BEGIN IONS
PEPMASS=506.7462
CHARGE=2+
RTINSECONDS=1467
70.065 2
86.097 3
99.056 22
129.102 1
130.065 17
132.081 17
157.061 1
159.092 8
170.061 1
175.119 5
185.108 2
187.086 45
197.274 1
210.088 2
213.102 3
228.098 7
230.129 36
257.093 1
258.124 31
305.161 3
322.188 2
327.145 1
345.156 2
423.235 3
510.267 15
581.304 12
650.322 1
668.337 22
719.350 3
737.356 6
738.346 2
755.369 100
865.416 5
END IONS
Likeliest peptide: AWSSASTFR (confidence 99%)
Modified residues: none
Calculated mass: 1011.4774 Da
Precursor error: +0.4 ppm
Intensity explained: 65%
Bonds covered: 7 of 8
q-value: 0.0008
Protein match: Catalase-peroxidase (katG, A0A8S8ZXI8)
Position in protein: 447-455
Taxon: Sordaria macrospora
Peptide ends: one end was not made by the enzyme
Residues the ladder does not order: A1-W2
Fragment assignments:
* 175.119 = y1
* 322.188 = y2
* 423.235 = y3
* 510.267 = y4
* 581.304 = y5
* 668.337 = y6
* 755.369 = y7
* 258.124 = b2
* 345.156 = b3
* 305.161 = y2-NH3
* 650.322 = y6-H2O
* 737.356 = y7-H2O
* 738.346 = y7-NH3
* 327.145 = b3-H2O
* 230.129 = a2
* 159.092 = imm. W

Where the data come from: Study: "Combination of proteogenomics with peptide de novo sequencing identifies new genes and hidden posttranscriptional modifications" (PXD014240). Organism: Sordaria macrospora. Experimental condition: strain: R19027 (wild type); genotype: wild type; genome: PRJNA391581; material: mycelium; time: 7 days; medium: BMM liquid medium; method: trypsin digestion, pH 8. Digestion was done with trypsin.